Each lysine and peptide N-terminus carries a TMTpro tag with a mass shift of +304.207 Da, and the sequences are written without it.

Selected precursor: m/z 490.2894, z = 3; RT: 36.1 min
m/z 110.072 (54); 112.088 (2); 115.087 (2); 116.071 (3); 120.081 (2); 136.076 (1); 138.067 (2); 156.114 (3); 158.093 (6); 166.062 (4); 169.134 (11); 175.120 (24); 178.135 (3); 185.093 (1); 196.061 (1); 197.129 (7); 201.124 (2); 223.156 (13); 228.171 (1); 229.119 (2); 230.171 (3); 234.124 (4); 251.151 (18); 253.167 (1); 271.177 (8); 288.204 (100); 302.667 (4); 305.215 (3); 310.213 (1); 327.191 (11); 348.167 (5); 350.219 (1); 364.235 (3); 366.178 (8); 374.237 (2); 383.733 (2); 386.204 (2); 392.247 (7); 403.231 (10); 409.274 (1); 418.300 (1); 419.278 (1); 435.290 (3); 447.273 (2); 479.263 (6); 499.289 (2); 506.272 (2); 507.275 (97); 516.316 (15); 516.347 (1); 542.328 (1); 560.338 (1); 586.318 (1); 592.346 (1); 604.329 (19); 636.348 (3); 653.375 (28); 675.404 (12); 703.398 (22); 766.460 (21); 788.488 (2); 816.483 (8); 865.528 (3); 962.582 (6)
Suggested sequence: SDPVLHIDLR
Confidence: 99%
Modified residues: only the fixed ones; Calculated monoisotopic mass: 1467.8370 Da; Precursor mass error: +6.4 ppm; Bonds covered: 9 of 9; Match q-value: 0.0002; Precursor neutral mass: 1467.846 Da
Identified fragments: immonium H = 110.07, immonium R-17 = 112.09, y1-17 = 158.09, internal PV-28 = 169.13, y1 = 175.12, internal PV = 197.13, internal ID-28 = 201.12, internal LH-28 = 223.16, internal ID = 229.12, internal LH = 251.15, y2-17 = 271.18, y2 = 288.20, whole tag = 305.22, internal PVL = 310.21, y5^2 = 327.19, internal VLH = 350.22, internal LHI = 364.24, internal HID = 366.18, y6^2 = 383.73, y3-17 = 386.20, b1 = 392.25, y3 = 403.23, internal PVLH = 447.27, internal LHID = 479.26, y4-17 = 499.29, b2 = 507.28, y4 = 516.32, b3-18 = 586.32, b3 = 604.33, y5-17 = 636.35, y5 = 653.38, a4 = 675.40, b4 = 703.40, y6 = 766.46, a5 = 788.49, b5 = 816.48, y7 = 865.53, y8 = 962.58

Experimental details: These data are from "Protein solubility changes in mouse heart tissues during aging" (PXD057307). Sample from Mus musculus. Sample conditions: material: heart tissue; fraction: 31. Cleaved with trypsin. Recorded with HCD fragmentation (instrument: Q Exactive HF).